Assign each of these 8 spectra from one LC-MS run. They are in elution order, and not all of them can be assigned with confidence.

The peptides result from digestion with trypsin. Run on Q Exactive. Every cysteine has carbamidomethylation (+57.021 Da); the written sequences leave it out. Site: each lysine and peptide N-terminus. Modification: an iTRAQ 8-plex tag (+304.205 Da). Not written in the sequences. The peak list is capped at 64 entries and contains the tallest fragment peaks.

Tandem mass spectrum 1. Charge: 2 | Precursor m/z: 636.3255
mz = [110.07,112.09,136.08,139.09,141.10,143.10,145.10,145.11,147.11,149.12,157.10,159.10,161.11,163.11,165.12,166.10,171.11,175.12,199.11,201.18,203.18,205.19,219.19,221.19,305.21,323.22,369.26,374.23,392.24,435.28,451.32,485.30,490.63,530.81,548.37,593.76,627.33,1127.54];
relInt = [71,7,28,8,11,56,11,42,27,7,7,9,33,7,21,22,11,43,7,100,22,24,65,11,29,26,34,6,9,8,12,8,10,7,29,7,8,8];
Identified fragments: no assignments
Interpretation: unknown
Measured neutral mass: 1270.636 Da

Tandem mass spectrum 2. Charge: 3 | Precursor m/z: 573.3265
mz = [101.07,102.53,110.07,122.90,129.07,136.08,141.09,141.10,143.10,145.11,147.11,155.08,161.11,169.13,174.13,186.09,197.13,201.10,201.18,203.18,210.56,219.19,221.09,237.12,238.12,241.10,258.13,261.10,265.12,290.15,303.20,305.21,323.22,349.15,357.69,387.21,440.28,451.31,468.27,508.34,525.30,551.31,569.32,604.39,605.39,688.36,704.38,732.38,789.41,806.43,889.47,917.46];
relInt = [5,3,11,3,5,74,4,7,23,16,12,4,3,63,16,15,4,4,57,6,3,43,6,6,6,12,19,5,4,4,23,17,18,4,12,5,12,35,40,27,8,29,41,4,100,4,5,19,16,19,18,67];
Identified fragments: no assignments
Interpretation: no reliable match
Measured neutral mass: 1716.958 Da

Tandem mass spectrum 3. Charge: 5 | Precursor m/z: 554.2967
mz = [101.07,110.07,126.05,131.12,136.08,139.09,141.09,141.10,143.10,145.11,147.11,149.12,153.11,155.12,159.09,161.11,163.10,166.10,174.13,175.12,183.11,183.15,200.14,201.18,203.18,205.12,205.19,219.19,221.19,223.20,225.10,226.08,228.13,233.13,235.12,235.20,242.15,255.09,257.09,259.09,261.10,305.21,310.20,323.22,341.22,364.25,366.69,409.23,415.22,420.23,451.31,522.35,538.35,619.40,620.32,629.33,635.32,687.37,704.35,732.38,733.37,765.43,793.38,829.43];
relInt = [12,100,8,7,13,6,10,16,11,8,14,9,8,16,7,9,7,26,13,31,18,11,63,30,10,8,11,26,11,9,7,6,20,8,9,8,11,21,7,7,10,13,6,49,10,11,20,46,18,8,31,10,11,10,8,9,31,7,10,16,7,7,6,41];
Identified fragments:
m/z 175.12: y1
m/z 409.23: y3
m/z 205.12: y3^2
m/z 635.32: y5
m/z 732.38: y6
m/z 366.69: y6^2
m/z 829.43: y7
m/z 415.22: y7^2
m/z 101.07: immonium Q
m/z 110.07: immonium H
m/z 136.08: immonium Y
Interpretation: NLLQNPSPYGINHSVPPPEPHR (low)
Measured neutral mass: 2766.447 Da

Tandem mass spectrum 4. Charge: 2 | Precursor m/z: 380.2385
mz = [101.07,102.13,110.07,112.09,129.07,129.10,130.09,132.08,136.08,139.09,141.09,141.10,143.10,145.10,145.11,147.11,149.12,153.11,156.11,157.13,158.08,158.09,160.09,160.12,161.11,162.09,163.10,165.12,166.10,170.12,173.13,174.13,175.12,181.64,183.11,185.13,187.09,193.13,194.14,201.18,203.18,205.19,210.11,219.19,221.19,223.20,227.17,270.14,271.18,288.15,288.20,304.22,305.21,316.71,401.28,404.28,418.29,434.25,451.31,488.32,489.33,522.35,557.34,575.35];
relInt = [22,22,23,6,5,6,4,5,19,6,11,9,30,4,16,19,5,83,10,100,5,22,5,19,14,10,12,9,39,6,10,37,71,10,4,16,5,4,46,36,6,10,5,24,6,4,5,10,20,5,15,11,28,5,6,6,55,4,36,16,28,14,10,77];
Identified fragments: no assignments
Interpretation: none found
Measured neutral mass: 758.462 Da

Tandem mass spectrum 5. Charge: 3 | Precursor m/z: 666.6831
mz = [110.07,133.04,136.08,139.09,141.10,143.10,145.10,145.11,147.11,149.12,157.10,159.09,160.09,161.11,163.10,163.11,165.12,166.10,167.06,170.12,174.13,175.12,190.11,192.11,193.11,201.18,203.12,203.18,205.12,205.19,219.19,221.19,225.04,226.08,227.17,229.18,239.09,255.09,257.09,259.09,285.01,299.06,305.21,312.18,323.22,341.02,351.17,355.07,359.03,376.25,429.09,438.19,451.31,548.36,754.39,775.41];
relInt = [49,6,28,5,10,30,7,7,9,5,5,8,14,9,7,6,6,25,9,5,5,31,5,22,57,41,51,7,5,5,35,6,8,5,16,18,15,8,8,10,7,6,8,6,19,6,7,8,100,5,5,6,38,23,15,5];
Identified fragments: no assignments
Interpretation: unassigned
Measured neutral mass: 1997.027 Da

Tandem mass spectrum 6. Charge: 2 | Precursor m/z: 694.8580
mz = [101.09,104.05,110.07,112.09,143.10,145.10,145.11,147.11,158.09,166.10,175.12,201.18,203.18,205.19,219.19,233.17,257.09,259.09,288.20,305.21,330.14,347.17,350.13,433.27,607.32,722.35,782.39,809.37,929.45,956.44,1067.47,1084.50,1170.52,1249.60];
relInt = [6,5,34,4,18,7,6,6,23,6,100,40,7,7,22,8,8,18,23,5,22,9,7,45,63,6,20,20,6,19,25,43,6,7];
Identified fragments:
m/z 175.12: y1
m/z 347.17: y3
m/z 607.32: y5
m/z 722.35: y6
m/z 809.37: y7
m/z 956.44: y8
m/z 433.27: b1
m/z 782.39: b4
m/z 929.45: b5
m/z 158.09: y1-17
m/z 330.14: y3-17
m/z 350.13: int. FSD
m/z 112.09: immonium R-17
m/z 305.21: cleaved tag
Interpretation: QFSDFLGDR (high)
Theoretical neutral mass: 1387.7039 Da
Measured neutral mass: 1387.701 Da
Order taken from the database: G7-D8

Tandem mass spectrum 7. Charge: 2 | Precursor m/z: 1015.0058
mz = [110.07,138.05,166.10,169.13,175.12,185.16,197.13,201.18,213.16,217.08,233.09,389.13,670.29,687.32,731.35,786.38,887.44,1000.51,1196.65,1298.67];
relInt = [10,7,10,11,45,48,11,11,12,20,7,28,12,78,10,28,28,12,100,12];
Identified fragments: no assignments
Interpretation: no peptide assigned
Measured neutral mass: 2027.997 Da

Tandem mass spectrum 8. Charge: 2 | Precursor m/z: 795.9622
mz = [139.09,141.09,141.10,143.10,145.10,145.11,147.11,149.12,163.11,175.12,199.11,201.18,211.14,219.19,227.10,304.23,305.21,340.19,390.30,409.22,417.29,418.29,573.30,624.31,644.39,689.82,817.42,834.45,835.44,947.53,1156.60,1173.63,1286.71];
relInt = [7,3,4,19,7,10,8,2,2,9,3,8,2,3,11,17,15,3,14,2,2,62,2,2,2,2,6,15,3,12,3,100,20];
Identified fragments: no assignments
Interpretation: none found
Measured neutral mass: 1589.910 Da